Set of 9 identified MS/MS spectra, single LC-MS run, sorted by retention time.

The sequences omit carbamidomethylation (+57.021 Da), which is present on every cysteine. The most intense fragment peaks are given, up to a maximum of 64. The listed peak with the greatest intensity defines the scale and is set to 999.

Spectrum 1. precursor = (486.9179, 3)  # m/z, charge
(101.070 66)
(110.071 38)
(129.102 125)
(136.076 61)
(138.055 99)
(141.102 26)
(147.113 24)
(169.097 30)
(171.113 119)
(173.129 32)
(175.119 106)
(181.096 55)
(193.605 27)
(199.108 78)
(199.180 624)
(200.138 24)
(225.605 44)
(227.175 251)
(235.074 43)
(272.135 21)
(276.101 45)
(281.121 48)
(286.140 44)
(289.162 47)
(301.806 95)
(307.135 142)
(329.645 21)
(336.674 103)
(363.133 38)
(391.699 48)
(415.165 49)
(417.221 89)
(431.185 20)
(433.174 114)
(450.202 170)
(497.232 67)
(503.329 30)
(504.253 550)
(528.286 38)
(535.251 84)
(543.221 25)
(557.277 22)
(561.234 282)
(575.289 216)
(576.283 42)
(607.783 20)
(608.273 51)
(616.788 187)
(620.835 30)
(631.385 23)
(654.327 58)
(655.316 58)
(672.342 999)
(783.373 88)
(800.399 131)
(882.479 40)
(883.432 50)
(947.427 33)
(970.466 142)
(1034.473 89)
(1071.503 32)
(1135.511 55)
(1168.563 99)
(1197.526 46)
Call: ILPTSM(+15.99)QPASQNR, 0.99
Theoretical neutral mass: 1457.7297 Da | Error: +1.5 ppm | Matched intensity: 77% | Cleavages seen: 11 of 12 | From protein: Uncharacterized protein (SMACR_06292, A0A8S8ZWH9) | Protein positions: 488-500 | Neutral mass: 1457.732 Da | Order not fixed by the main ion series: none
Marked peaks: [(101.070, "Imm-Q"), (141.102, "PA-CO internal"), (169.097, "PA internal"), (171.113, "PT-CO internal"), (175.119, "y1"), (181.096, "PT-H2O internal"), (199.108, "PT internal"), (199.180, "a2"), (227.175, "b2"), (235.074, "SM(+15.99) internal"), (272.135, "y2-NH3"), (276.101, "M(+15.99)Q internal"), (286.140, "PTS internal"), (289.162, "y2"), (336.674, "y6²⁺"), (363.133, "SM(+15.99)Q internal"), (391.699, "y7-H2O²⁺"), (417.221, "y3"), (433.174, "PTSM(+15.99) internal"), (504.253, "y4"), (557.277, "y5-H2O"), (561.234, "PTSM(+15.99)Q internal"), (575.289, "y5"), (607.783, "y11-H2O²⁺"), (608.273, "y11-NH3²⁺"), (616.788, "y11²⁺"), (654.327, "y6-H2O"), (655.316, "y6-NH3"), (672.342, "y6"), (783.373, "y7-NH3"), (800.399, "y7"), (883.432, "y8-CH4SO"), (947.427, "y8"), (970.466, "y9-CH4SO"), (1034.473, "y9"), (1135.511, "y10"), (1168.563, "y11-CH4SO")]

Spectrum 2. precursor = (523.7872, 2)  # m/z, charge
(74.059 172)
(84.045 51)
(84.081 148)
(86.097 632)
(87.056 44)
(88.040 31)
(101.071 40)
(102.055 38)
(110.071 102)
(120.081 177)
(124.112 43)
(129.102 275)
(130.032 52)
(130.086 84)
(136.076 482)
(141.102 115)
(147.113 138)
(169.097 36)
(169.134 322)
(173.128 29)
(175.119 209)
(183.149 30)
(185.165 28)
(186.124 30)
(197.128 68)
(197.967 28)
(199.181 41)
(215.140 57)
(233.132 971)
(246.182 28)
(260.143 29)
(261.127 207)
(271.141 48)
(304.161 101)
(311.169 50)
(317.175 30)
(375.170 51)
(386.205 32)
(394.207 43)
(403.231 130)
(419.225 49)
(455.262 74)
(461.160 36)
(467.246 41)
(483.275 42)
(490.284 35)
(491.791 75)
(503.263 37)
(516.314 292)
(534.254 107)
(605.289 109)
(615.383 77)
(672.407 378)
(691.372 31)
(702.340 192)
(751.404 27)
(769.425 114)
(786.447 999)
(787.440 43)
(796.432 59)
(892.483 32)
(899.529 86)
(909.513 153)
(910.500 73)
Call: M(+15.99)INGVLVER, 0.99
Theoretical neutral mass: 1045.5590 Da | Error: +0.8 ppm | Matched intensity: 56% | Cleavages seen: 8 of 8 | From protein: Prefoldin subunit 2 (SMACR_04864, A0A8S9A147) | Protein positions: 61-69 | Neutral mass: 1045.560 Da | Order not fixed by the main ion series: none
Marked peaks: [(84.045, "Imm-E-H2O"), (86.097, "Imm-L/I"), (87.056, "Imm-N"), (102.055, "Imm-E"), (175.119, "y1"), (197.128, "b2-CH4SO"), (233.132, "a2"), (261.127, "b2"), (271.141, "NGV internal"), (304.161, "y2"), (311.169, "b3-CH4SO"), (375.170, "b3"), (386.205, "y3-NH3"), (403.231, "y3"), (491.791, "parent-CH4SO²⁺"), (516.314, "y4"), (615.383, "y5"), (672.407, "y6"), (769.425, "y7-NH3"), (786.447, "y7"), (899.529, "y8")]

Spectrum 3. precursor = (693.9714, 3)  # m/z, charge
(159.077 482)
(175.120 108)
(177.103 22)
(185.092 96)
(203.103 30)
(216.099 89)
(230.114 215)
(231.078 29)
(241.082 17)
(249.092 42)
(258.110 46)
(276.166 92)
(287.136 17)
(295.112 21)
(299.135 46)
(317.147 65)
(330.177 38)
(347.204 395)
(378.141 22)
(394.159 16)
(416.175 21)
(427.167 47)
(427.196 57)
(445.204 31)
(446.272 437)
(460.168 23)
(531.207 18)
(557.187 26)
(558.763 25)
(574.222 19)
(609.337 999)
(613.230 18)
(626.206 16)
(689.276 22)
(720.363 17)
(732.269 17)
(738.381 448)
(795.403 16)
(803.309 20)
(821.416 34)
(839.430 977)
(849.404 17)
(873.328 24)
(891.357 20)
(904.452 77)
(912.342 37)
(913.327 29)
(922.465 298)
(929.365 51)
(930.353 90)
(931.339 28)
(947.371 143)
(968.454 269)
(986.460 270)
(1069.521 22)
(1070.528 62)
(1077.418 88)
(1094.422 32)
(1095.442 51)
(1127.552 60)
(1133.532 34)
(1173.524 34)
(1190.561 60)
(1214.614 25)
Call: SAASQEDNSGFM(+15.99)TEYVATR, 0.99
Theoretical neutral mass: 2078.8851 Da | Error: +3.5 ppm | Matched intensity: 88% | Cleavages seen: 16 of 18 | Neutral mass: 2078.892 Da | Order not fixed by the main ion series: S1-A2, E6-D7
Marked peaks: [(159.077, "b2"), (175.120, "y1"), (216.099, "SQ internal"), (230.114, "b3"), (231.078, "M(+15.99)T-H2O internal"), (249.092, "M(+15.99)T internal"), (258.110, "QE internal"), (276.166, "y2"), (287.136, "ASQ internal"), (295.112, "FM(+15.99) internal"), (299.135, "b4-H2O"), (317.147, "b4"), (330.177, "y3-NH3"), (347.204, "y3"), (394.159, "TEY internal"), (416.175, "ASQE internal"), (427.196, "b5-H2O"), (445.204, "b5"), (446.272, "y4"), (460.168, "SQED internal"), (558.763, "y9-NH3²⁺"), (609.337, "y5"), (689.276, "b7"), (720.363, "y6-H2O"), (738.381, "y6"), (803.309, "b8"), (821.416, "y7-H2O"), (839.430, "y7"), (873.328, "b9-NH3"), (922.465, "y8-CH4SO"), (929.365, "b10-H2O"), (930.353, "b10-NH3"), (947.371, "b10"), (968.454, "y8-H2O"), (986.460, "y8"), (1077.418, "b11-NH3"), (1133.532, "y9"), (1173.524, "y10-NH3"), (1190.561, "y10")]

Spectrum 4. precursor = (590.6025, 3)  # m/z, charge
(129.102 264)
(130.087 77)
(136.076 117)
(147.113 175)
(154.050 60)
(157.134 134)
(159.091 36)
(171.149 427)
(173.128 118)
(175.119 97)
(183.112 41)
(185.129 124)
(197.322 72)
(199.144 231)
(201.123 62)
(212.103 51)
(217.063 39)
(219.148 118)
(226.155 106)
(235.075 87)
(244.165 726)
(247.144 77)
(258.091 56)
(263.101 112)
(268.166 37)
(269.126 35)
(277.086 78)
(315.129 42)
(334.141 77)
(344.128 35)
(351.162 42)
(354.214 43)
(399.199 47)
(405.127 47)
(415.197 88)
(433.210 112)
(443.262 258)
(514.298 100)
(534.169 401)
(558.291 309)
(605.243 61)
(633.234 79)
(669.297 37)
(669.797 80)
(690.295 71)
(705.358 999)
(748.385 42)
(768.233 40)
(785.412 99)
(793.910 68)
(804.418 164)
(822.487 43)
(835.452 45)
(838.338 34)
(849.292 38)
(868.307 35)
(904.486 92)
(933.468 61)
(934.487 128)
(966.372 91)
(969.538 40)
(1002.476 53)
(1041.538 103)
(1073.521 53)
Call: VVSM(+15.99)PCM(+15.99)EVFDAQPK, 0.99
Theoretical neutral mass: 1768.7834 Da | Error: +1.3 ppm | Matched intensity: 71% | Cleavages seen: 10 of 14 | From protein: Transketolase (SMACR_04018, A0A8S8ZPE7) | Protein positions: 586-600 | Neutral mass: 1768.786 Da | Order not fixed by the main ion series: S3-M4, P5-C6, A12-Q13
Marked peaks: [(129.102, "y1-H2O"), (130.087, "y1-NH3"), (147.113, "y1"), (171.149, "a2"), (199.144, "b2"), (217.063, "SM(+15.99)-H2O internal"), (219.148, "VF-CO internal"), (226.155, "y2-H2O"), (235.075, "SM(+15.99) internal"), (244.165, "y2"), (247.144, "VF internal"), (258.091, "PC internal"), (263.101, "FD internal"), (268.166, "b3-H2O"), (277.086, "M(+15.99)E internal"), (315.129, "DAQ internal"), (334.141, "VSM(+15.99) internal"), (354.214, "y3-H2O"), (405.127, "M(+15.99)PC internal"), (415.197, "b4-H2O"), (433.210, "b4"), (443.262, "y4"), (534.169, "PCM(+15.99)E internal"), (558.291, "y5"), (633.234, "PCM(+15.99)EV internal"), (669.297, "y11²⁺"), (690.295, "b6"), (705.358, "y6"), (804.418, "y7"), (933.468, "y8"), (966.372, "b8")]

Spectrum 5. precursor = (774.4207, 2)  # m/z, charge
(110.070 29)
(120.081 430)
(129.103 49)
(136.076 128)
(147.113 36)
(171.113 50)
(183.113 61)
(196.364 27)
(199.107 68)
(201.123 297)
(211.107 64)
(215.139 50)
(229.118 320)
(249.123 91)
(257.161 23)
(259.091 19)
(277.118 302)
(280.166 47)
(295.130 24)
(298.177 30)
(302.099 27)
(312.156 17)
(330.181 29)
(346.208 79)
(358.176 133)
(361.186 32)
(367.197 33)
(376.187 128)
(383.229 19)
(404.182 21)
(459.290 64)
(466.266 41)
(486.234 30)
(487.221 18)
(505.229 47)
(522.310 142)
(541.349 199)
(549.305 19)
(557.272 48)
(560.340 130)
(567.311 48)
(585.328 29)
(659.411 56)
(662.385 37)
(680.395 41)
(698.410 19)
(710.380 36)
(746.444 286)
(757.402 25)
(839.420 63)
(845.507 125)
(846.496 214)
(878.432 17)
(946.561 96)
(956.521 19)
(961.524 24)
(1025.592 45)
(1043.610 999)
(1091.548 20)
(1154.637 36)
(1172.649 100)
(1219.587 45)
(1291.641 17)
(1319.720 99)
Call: EVFEPTVSVTIAQK, 0.99
Theoretical neutral mass: 1546.8243 Da | Error: +1.7 ppm | Matched intensity: 76% | Cleavages seen: 11 of 13 | From protein: UAS domain-containing protein (SMACR_05378, A0A8S8ZD85) | Protein positions: 482-495 | Neutral mass: 1546.827 Da | Order not fixed by the main ion series: E1-V2, A12-Q13
Marked peaks: [(120.081, "Imm-F"), (129.103, "y1-H2O"), (147.113, "y1"), (171.113, "PT-CO internal"), (199.107, "PT internal"), (201.123, "a2"), (211.107, "b2-H2O"), (215.139, "TI internal"), (229.118, "b2"), (249.123, "FE-CO internal"), (257.161, "y2-H2O"), (277.118, "FE internal"), (280.166, "PTV-H2O internal"), (298.177, "PTV internal"), (346.208, "y3"), (358.176, "b3-H2O"), (376.187, "b3"), (459.290, "y4"), (487.221, "b4-H2O"), (505.229, "b4"), (522.310, "y10²⁺"), (560.340, "y5"), (585.328, "PTVSVT internal"), (659.411, "y6"), (746.444, "y7"), (845.507, "y8"), (946.561, "y9"), (1025.592, "y10-H2O"), (1043.610, "y10"), (1154.637, "y11-H2O"), (1172.649, "y11"), (1319.720, "y12")]
Looks chimeric with: NGKPDVVEYSEIDDAVAAEEDPAHPGVLR/4 at m/z 773.87, with y5 541.349, b7 710.380, b8 839.420, y8 846.496, y9 961.524

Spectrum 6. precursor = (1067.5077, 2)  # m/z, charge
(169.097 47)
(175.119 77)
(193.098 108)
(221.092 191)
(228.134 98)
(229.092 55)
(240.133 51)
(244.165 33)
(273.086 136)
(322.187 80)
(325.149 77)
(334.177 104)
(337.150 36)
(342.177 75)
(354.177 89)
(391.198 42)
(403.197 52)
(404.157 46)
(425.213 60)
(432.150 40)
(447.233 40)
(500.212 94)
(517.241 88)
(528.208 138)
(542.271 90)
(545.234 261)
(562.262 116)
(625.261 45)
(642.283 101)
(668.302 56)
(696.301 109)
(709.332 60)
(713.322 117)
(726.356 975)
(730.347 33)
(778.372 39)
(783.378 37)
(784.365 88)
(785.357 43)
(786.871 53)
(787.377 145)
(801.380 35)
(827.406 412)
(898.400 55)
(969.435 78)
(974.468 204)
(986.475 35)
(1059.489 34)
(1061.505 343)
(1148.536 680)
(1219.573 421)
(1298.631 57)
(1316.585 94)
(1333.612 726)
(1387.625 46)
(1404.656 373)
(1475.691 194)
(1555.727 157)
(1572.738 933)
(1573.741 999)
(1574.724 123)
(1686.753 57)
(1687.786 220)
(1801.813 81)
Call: GYLNNPAANASSFTPSGYFR, 0.99
Theoretical neutral mass: 2132.9916 Da | Error: +4.3 ppm | Matched intensity: 85% | Cleavages seen: 15 of 19 | From protein: Peroxisomal-coenzyme A synthetase (SMACR_05543, A0A8S9A068) | Protein positions: 357-376 | Neutral mass: 2133.001 Da | Order not fixed by the main ion series: G1-Y2, P15-S16, G17-Y18
Marked peaks: [(169.097, "PA internal"), (175.119, "y1"), (193.098, "a2"), (221.092, "b2"), (228.134, "LN internal"), (229.092, "NN internal"), (240.133, "PAA internal"), (322.187, "y2"), (334.177, "b3"), (342.177, "LNN internal"), (354.177, "NPAA internal"), (391.198, "YLN internal"), (425.213, "PAANA internal"), (542.271, "y4"), (545.234, "b5-NH3"), (562.262, "b5"), (642.283, "b6-NH3"), (709.332, "y6-NH3"), (713.322, "b7-NH3"), (726.356, "y6"), (730.347, "b7"), (778.372, "y15-NH3²⁺"), (783.378, "b8-H2O"), (784.365, "b8-NH3"), (786.871, "y15²⁺"), (801.380, "b8"), (827.406, "y7"), (898.400, "b9-NH3"), (969.435, "b10-NH3"), (974.468, "y8"), (986.475, "b10"), (1061.505, "y9"), (1148.536, "y10"), (1219.573, "y11"), (1316.585, "y12-NH3"), (1333.612, "y12"), (1387.625, "y13-NH3"), (1404.656, "y13"), (1475.691, "y14"), (1555.727, "y15-NH3"), (1572.738, "y15"), (1573.741, "y15 13C"), (1574.724, "b16-H2O")]

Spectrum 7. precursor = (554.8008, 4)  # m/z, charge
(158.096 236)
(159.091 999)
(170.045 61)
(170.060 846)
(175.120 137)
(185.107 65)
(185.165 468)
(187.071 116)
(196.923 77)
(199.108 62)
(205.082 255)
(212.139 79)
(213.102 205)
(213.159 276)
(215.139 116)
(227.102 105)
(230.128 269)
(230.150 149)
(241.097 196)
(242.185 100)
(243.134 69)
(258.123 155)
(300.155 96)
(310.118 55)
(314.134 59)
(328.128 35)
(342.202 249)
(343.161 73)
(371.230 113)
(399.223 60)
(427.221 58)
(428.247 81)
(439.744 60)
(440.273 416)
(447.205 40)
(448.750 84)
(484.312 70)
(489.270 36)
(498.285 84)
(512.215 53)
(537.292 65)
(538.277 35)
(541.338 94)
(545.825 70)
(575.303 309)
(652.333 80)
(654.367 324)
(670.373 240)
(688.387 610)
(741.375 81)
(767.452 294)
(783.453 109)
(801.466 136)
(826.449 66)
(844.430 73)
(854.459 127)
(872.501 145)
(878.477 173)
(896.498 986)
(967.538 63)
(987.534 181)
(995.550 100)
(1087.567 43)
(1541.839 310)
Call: WASTTKPESLKDAILKELGE, 0.90
Theoretical neutral mass: 2215.1736 Da | Error: +0.2 ppm | Matched intensity: 38% | Cleavages seen: 9 of 19 | From protein: Glutathione peroxidase (SMACR_06594, A0A8S8ZXK0) | Protein positions: 205-224 | Neutral mass: 2215.174 Da | Order not fixed by the main ion series: W1-A2, S3-K6, P7-K11, E17-L18, G19-E20
Marked peaks: [(159.091, "Imm-W"), (187.071, "y2-H2O"), (205.082, "y2"), (230.128, "a2"), (258.123, "b2"), (300.155, "y3-H2O"), (314.134, "PES internal"), (371.230, "LKE internal"), (427.221, "PESL internal"), (428.247, "y8-NH3²⁺"), (447.205, "y4"), (484.312, "ILKE internal"), (575.303, "y5"), (670.373, "y6-H2O"), (688.387, "y6"), (783.453, "y7-H2O"), (801.466, "y7"), (872.501, "y8"), (987.534, "y9"), (1541.839, "y14")]

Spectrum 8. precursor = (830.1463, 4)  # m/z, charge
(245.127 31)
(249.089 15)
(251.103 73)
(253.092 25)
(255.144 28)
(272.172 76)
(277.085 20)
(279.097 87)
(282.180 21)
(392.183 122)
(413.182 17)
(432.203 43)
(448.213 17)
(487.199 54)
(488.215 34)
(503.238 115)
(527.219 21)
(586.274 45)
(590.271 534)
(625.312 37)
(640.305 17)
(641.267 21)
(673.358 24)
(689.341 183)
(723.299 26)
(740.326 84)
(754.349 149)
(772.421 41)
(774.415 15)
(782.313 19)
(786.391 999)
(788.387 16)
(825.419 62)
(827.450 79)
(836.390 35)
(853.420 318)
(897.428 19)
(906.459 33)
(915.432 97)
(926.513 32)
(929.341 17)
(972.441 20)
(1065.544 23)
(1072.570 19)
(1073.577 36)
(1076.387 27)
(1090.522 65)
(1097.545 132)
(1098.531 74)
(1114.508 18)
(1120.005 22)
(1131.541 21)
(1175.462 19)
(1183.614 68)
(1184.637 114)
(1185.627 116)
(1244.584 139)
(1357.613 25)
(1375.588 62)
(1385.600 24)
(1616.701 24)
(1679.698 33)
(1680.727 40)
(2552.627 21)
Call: IPWENNVPFFLVSFHDPDTM(+15.99)EPVSACPR, 0.90
Theoretical neutral mass: 3316.5322 Da | Error: +7.2 ppm | Matched intensity: 62% | Cleavages seen: 12 of 27 | From protein: Glutamine synthetase (SMACR_05987, A0A8S8ZW67) | Protein positions: 78-105 | Neutral mass: 3316.556 Da | Order not fixed by the main ion series: I1-N5, P8-F9, F10-D16, P17-M20, P27-R28
Marked peaks: [(245.127, "PF internal"), (249.089, "TM(+15.99) internal"), (253.092, "HD internal"), (255.144, "y2-NH3"), (272.172, "y2"), (277.085, "M(+15.99)E internal"), (413.182, "PWE internal"), (432.203, "y3"), (503.238, "y4"), (590.271, "y5"), (640.305, "b5"), (641.267, "PWENN internal"), (689.341, "y6"), (754.349, "b6"), (786.391, "y7"), (825.419, "a7"), (836.390, "b7-NH3"), (853.420, "b7"), (897.428, "y8-H2O"), (915.432, "y8"), (1097.545, "b9"), (1375.588, "y12")]

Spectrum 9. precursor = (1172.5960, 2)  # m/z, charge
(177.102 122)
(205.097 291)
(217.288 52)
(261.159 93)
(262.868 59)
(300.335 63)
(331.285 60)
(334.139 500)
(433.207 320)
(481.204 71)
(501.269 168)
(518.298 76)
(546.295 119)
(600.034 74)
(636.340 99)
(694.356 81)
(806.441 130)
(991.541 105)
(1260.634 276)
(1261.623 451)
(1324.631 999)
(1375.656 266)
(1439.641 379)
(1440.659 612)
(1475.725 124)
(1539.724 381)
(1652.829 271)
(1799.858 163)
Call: GFEVLFLVDPIDEYAM(+15.99)TQLK, 0.90
Theoretical neutral mass: 2343.1708 Da | Error: +2.8 ppm | Matched intensity: 43% | Cleavages seen: 7 of 19 | From protein: Histidine kinase/HSP90-like ATPase domain-containing protein (SMACR_04445, A0A8S8ZWW4) | Protein positions: 494-513 | Neutral mass: 2343.177 Da | Order not fixed by the main ion series: G1-F2, F6-L7, V8-D9, P10-A15, M16-K20
Marked peaks: [(177.102, "a2"), (205.097, "b2"), (261.159, "LF internal"), (334.139, "b3"), (433.207, "b4"), (518.298, "a5"), (546.295, "b5"), (636.340, "y5"), (806.441, "b7"), (1324.631, "y11")]

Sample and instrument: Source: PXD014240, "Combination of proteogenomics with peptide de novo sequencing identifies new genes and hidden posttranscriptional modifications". Source organism: Sordaria macrospora. Sample details: strain: R19027 (wild type); genotype: wild type; genome: PRJNA391581; material: mycelium; time: 7 days; medium: BMM liquid medium; method: trypsin digestion, pH 8. Proteolytic enzyme: trypsin.